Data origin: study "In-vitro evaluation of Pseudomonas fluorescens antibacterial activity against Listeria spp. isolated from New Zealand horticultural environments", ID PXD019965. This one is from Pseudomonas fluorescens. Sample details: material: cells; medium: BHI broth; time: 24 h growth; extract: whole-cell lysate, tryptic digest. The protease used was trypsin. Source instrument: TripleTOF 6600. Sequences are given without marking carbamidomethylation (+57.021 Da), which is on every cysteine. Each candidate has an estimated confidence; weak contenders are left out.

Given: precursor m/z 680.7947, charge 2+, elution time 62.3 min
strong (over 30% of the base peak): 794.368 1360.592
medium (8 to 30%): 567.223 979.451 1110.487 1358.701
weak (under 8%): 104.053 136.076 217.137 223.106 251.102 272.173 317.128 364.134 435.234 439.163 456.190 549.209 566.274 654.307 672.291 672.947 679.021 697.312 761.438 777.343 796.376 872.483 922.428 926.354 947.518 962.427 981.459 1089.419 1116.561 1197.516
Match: YSMGQPMMYPR (99%)
Mods: none
Formula: C59H89N15O16S3
Calculated monoisotopic mass: 1359.5774 Da
Mass error: -1.9 ppm
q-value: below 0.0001
Precursor neutral mass: 1359.575 Da
Order not fixed by the main ion series: P10-R11
Annotated peaks: {"104.053": "M immonium", "136.076": "Y immonium", "223.106": "a2", "251.102": "b2", "272.173": "y2", "317.128": "int. MGQ", "364.134": "b3-H2O", "435.234": "y3", "439.163": "b4", "549.209": "b5-H2O", "566.274": "y4", "567.223": "b5", "697.312": "y5", "777.343": "y6-NH3", "794.368": "y6", "922.428": "y7", "926.354": "b8", "962.427": "y8-NH3", "979.451": "y8", "1089.419": "b9", "1110.487": "y9", "1197.516": "y10"}